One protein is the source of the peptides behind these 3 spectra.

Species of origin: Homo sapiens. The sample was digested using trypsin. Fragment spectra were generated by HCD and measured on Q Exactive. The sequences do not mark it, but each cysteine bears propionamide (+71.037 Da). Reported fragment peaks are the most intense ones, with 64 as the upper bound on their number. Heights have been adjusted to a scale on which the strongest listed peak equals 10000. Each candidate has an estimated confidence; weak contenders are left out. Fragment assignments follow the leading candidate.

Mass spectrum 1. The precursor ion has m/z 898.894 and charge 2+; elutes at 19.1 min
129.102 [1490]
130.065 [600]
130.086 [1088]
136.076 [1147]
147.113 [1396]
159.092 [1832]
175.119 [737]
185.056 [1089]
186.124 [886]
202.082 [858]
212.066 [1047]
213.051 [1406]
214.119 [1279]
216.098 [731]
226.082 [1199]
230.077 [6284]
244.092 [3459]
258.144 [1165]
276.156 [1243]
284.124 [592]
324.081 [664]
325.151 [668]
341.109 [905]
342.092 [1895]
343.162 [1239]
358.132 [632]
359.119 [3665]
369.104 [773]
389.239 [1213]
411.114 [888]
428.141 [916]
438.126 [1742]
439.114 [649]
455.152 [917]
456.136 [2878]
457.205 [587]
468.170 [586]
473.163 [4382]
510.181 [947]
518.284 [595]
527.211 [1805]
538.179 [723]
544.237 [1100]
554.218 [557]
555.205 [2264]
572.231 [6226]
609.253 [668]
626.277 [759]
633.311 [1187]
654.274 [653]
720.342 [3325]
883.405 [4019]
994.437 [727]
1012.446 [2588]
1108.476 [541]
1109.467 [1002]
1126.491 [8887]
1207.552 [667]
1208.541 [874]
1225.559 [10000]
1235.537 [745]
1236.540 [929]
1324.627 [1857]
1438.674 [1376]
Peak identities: y1 +K (147.113), y2 +E (276.156), y3 +L (389.239), y4 +E (518.284), y5 +S[Formyl] (633.311), y6 +S (720.342), y7 +Y (883.405), y8 +E (1012.446), y9 +N (1126.491), y10 +V (1225.559), y11 +V (1324.627), y12 +N (1438.674), b2 +DN (230.077), b3 +E (359.119), b4 +N (473.163), b5 +V (572.231), y1-H2O (129.102), y1-NH3 (130.086), y2-H2O (258.144), y8-H2O (994.437), y9-H2O (1108.476), y9-NH3 (1109.467), y10-H2O (1207.552), y10-NH3 (1208.541), b2-H2O (212.066), b2-NH3 (213.051), b3-H2O (341.109), b3-NH3 (342.092), b4-H2O (455.152), b4-NH3 (456.136), b5-H2O (554.218), b5-NH3 (555.205), b6-NH3 (654.274), a2 (202.082), a5 (544.237), int(NV-CO) (186.124), int(NV) (214.119), int(NE-CO) (216.098), int(NE-H2O) (226.082), int(NE) (244.092), int(ENV-H2O) (325.151), int(ENV) (343.162), int(NENV) (457.205), imm Y (136.076)
Hits:
  DNENVVNEYSS[Formyl]ELEK [0.85]
  none of these [0.15]

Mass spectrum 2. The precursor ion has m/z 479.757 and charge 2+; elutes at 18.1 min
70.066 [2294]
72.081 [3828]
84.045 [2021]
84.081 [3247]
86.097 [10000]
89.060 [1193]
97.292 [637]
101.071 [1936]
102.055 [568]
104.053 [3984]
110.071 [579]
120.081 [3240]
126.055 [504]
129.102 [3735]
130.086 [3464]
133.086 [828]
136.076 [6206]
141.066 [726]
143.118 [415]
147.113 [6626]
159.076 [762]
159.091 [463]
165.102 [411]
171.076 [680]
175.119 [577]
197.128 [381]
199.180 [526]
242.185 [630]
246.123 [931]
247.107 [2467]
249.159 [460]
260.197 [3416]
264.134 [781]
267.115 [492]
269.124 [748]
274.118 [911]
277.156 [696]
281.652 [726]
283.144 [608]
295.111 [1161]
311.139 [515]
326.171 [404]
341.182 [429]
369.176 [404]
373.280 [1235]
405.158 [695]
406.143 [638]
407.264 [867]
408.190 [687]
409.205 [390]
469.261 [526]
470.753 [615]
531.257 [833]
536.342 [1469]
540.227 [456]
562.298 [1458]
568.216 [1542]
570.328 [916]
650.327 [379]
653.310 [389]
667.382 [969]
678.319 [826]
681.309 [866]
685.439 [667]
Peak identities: y1 +K (147.113), y2 +L (260.197), y3 +L (373.280), y4 +Y (536.342), y5 +M (667.382), y1-H2O (129.102), y1-NH3 (130.086), y2-H2O (242.185), b2-H2O (274.118), b3-H2O (405.158), b3-NH3 (406.143), b4-H2O (568.216), b5-H2O (681.309), a1 (101.071), a2 (264.134), precursor-H2O^2 (470.753), int(YL-CO) (249.159), int(YM-CO) (267.115), int(YL) (277.156), int(YM) (295.111), imm Q-NH3 (84.045), imm K-NH3 (84.081), imm L/I (86.097), imm M (104.053), imm Y (136.076)
Hits:
  QYMYLLK [0.99]

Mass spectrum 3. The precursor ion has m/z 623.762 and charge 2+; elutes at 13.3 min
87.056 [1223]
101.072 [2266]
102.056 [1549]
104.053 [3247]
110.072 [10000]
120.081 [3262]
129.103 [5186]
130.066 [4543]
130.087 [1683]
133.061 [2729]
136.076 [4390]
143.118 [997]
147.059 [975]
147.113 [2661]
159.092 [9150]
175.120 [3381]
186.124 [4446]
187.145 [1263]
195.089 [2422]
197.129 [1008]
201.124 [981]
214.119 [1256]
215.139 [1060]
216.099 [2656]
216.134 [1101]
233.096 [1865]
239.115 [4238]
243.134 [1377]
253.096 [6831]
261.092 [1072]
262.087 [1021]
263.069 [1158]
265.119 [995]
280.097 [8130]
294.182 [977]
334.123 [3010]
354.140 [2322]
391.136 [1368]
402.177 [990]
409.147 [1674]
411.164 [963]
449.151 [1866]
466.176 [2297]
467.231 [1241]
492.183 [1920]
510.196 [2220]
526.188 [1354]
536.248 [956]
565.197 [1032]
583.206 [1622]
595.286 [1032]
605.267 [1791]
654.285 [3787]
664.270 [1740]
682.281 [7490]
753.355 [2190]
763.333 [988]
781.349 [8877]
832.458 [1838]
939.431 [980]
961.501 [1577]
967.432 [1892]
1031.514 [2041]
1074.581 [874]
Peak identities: y1 +N (133.061), y2 +M[Oxidation] (280.097), y3 +W (466.176), b2 +HG (195.089), b4 +TD (411.164), b5 +D (526.188), b6 +G (583.206), b7 +V (682.281), b8 +V (781.349), b9 +W (967.432), y2-CH4SO (216.099), y2-H2O (262.087), y2-NH3 (263.069), y3-CH4SO (402.177), y3-NH3 (449.151), b6-H2O (565.197), b7-H2O (664.270), b8-H2O (763.333), a7 (654.285), a8 (753.355), a9 (939.431), int(WM[Oxidation]) (334.123), imm N (87.056), imm M (104.053), imm H (110.072), imm W (159.092)
Hits:
  HGTDDGVVWM[Oxidation]N [0.99]

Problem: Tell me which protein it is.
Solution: Fibrinogen beta chain (FGB, P02675).

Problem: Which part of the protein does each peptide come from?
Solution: QYMYLLK (146-152), DNENVVNEYSSELEK (164-178), HGTDDGVVWMN (459-469).

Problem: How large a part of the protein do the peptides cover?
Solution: The peptides cover 33 of the 491 residues, i.e. 7%.